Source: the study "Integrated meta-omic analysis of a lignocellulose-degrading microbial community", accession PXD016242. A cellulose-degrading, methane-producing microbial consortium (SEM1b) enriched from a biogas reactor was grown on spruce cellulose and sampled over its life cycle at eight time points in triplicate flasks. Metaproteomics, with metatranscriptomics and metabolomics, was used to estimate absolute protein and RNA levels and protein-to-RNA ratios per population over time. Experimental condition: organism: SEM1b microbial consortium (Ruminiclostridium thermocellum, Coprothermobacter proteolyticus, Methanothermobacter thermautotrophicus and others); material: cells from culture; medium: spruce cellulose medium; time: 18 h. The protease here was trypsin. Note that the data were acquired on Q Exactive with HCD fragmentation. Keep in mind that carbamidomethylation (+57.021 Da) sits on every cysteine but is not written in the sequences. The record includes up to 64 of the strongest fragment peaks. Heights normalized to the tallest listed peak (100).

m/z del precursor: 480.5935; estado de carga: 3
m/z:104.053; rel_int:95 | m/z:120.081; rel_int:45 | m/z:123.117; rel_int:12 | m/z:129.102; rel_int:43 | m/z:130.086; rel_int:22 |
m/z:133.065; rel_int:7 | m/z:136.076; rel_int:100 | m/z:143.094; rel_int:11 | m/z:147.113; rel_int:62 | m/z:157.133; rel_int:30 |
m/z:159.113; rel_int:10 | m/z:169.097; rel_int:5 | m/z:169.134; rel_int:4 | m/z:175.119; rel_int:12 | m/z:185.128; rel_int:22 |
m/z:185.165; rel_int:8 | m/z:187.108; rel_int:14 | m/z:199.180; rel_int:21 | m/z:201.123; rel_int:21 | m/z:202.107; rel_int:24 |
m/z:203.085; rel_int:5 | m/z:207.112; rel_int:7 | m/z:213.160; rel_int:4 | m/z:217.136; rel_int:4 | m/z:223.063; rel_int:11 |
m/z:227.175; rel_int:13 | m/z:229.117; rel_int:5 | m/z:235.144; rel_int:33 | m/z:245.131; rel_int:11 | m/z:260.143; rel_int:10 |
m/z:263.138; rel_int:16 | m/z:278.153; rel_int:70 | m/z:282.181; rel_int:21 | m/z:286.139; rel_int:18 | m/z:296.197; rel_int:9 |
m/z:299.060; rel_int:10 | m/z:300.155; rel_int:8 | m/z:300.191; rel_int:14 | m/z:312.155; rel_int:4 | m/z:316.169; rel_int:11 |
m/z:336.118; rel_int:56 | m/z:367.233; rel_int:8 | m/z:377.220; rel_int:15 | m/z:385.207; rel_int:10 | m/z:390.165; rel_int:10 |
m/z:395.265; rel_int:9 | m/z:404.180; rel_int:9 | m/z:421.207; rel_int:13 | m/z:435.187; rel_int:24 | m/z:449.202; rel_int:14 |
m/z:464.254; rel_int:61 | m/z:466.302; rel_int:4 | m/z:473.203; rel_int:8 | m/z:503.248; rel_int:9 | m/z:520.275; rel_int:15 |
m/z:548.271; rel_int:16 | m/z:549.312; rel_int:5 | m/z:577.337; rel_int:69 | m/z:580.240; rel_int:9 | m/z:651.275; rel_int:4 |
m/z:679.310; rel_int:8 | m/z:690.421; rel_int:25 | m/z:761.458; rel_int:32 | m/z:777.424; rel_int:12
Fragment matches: y1 at 147.113, y2 at 278.153, y3 at 377.220, y4 at 464.254, y5 at 577.337, y6 at 690.421, y7 at 761.458, b2 at 263.138, b4 at 435.187, b5 at 548.271, b6 at 679.310, y1-H2O at 129.102, y1-NH3 at 130.086, y2-H2O at 260.143, b2-H2O at 245.131, a2 at 235.144, a5 at 520.275, AL-CO internal at 157.133, SV-CO internal at 159.113, SV-H2O internal at 169.097, AL internal at 185.128, SV internal at 187.108, LL-CO internal at 199.180, LS internal at 201.123, MA internal at 203.085, LL internal at 227.175, DL internal at 229.117, LSV-H2O internal at 282.181, GDL internal at 286.139, LSV internal at 300.191, LMA internal at 316.169, YGD internal at 336.118, YGDL internal at 449.202, imm(M) at 104.053, imm(Y) at 136.076
Possible identities: {"VYGDLMALLSVMK": "confident, 99%"}
Molecular formula: C65H110N14O18S2 | Error: +1.6 ppm | Explained intensity: 78% | Organism: Acetivibrio thermocellus | Measured neutral mass: 1438.759 Da | Order taken from the database: V1-Y2, G3-D4